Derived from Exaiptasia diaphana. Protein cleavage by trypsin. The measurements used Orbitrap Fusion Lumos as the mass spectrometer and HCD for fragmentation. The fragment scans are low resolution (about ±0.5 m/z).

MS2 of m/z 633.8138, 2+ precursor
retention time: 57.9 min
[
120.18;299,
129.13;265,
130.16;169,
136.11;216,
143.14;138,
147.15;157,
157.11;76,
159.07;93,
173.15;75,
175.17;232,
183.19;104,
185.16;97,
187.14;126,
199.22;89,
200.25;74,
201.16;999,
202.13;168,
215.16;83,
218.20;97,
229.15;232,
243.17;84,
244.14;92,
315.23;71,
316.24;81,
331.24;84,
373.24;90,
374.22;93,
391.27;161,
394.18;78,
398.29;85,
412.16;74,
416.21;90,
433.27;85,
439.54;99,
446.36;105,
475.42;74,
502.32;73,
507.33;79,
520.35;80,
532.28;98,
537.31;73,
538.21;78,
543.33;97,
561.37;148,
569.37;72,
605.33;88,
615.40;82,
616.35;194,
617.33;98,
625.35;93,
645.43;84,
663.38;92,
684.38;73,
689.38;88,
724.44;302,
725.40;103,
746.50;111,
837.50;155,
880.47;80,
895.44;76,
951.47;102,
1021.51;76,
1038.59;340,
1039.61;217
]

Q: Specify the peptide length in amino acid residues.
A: Residues: 11.

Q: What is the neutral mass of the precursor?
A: The neutral mass is 1265.613 Da, from (m/z − 1.00728) × 2.

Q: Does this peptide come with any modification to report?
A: No modification to report.

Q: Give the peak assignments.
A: y1 +K = 147.15 | y2 +A = 218.20 | y3 +I = 331.24 | y4 +D = 446.36 | y5 +D = 561.37 | y6 +Y = 724.44 | y7 +L = 837.50 | y8 +N = 951.47 | y9 +S = 1038.59 | b2 +DI = 229.15 | b3 +S = 316.24 | b5 +NL = 543.33 | y1-H2O = 129.13 | b4-H2O = 412.16 | b6-NH3 = 689.38 | a2 = 201.16 | immonium Y = 136.11 | y6 isotope = 725.40 | y9 isotope = 1039.61

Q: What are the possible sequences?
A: DISNLYDDIAK (0.99)

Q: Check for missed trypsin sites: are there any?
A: Zero missed sites.

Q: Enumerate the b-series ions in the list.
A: b2, b3 and b5.

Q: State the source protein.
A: Talin (A0A913YQ65), residues 1915 to 1925.

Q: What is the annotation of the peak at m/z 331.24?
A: Ion: y3. m/z: 331.24. Corresponds to the last 3 residues (IAK), charge 1+.